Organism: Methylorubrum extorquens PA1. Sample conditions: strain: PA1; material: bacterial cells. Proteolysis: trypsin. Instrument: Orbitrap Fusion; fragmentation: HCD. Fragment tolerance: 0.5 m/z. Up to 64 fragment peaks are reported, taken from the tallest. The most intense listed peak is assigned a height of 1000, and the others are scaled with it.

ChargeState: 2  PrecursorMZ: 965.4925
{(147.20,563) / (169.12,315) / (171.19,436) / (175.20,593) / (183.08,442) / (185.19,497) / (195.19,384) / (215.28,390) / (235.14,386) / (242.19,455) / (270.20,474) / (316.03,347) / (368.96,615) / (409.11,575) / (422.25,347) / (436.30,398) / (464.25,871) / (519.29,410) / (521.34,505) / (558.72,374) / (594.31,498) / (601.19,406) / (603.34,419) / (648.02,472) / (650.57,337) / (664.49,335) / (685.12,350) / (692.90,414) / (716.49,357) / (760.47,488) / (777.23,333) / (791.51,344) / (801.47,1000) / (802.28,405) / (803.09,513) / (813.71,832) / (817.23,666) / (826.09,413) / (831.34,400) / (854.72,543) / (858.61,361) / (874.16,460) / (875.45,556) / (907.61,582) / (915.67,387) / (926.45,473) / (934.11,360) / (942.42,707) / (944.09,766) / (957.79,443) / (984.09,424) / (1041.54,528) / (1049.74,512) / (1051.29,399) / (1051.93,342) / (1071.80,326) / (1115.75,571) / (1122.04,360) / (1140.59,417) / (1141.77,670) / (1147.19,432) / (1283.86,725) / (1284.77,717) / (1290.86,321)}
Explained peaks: 147.20 -> y1, 171.19 -> b2, 242.19 -> a3, 270.20 -> b3, 464.25 -> y4 or b5, 521.34 -> b6, 664.49 -> y6, 1041.54 -> y9, 1140.59 -> y10
Suggested sequence: GLVGHGGIVVFDDTVDMAK, 99%
PTMs: none
Formula: C85H136N22O27S
Monoisotopic mass: 1928.9666 Da
Intensity explained: 15%
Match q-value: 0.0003